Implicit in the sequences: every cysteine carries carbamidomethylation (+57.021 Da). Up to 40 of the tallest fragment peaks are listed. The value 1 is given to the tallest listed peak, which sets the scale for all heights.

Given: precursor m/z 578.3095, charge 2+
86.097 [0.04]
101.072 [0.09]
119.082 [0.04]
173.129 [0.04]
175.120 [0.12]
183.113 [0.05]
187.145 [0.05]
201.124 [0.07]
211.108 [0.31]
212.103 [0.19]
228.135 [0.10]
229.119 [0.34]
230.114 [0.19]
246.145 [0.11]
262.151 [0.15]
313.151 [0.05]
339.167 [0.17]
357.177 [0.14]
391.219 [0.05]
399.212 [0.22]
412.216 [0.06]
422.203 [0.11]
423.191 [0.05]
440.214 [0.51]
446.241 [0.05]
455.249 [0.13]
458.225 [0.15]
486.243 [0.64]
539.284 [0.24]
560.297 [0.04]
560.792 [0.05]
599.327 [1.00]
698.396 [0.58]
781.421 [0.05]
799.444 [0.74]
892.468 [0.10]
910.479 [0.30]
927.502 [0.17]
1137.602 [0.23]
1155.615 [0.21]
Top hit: [+27.9949]-VTQTVLSHSR (confidence 0.90)
Calculated monoisotopic mass: 1154.6044 Da | Precursor mass error: +0.1 ppm | Share of listed intensity explained: 85% | Organism: Sordaria macrospora | Neutral mass: 1154.604 Da | Order not shown by the fragments: V1-T2
Peak identities: y1 175.120, y2 262.151, y3 399.212, y4 486.243, y5 599.327, y6 698.396, y7 799.444, y8 927.502, b2 229.119, b3 357.177, b4 458.225, y7-H2O^2 391.219, y8-NH3 910.479, y8-H2O^2 455.249, b2-H2O 211.108, b3-H2O 339.167, b4-H2O 440.214, b5-H2O 539.284, a2 201.124, prec 1155.615, int TQ-H2O 212.103, int TQ 230.114, Imm-L/I 86.097, Imm-Q 101.072

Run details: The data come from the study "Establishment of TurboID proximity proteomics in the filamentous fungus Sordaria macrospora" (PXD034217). The analysed material came from Sordaria macrospora. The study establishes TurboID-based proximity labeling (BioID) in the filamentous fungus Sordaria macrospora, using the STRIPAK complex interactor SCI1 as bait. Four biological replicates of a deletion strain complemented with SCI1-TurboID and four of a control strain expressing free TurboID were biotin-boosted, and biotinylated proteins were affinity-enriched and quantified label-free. Experimental condition: material: mycelium; medium: Sordaria Westergaard's medium with 50 nM biotin and 40 mg/L arginine; time: 4 days growth; treatment: biotin boost 10 µM, 30 min; extract: biotin affinity purification (Strep-Tactin). The digestion used trypsin. What were the spectra measured on? Q Exactive HF. The software merged each recognised isotope cluster into one peak at charge 1.